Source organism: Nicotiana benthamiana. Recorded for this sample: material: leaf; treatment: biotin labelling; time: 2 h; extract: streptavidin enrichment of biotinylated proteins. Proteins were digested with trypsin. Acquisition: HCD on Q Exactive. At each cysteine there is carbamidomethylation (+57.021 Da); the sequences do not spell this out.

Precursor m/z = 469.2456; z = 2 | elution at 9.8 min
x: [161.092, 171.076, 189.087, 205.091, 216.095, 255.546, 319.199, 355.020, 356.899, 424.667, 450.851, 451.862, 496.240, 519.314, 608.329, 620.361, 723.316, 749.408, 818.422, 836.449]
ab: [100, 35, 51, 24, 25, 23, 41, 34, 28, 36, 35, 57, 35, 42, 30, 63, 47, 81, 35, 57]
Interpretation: TSETTVTAK
Match probability: 99%
Other candidates: none found
Modifications: none | Error: +0.3 ppm | Share of listed intensity explained: 58% | Bonds covered: 5 of 8 | Order not shown by the fragments: T5-V6, T7-K9
Marked peaks: 319.199 is y3, 519.314 is y5, 620.361 is y6, 749.408 is y7, 836.449 is y8, 189.087 is b2, 818.422 is y8-H2O, 171.076 is b2-H2O, 161.092 is a2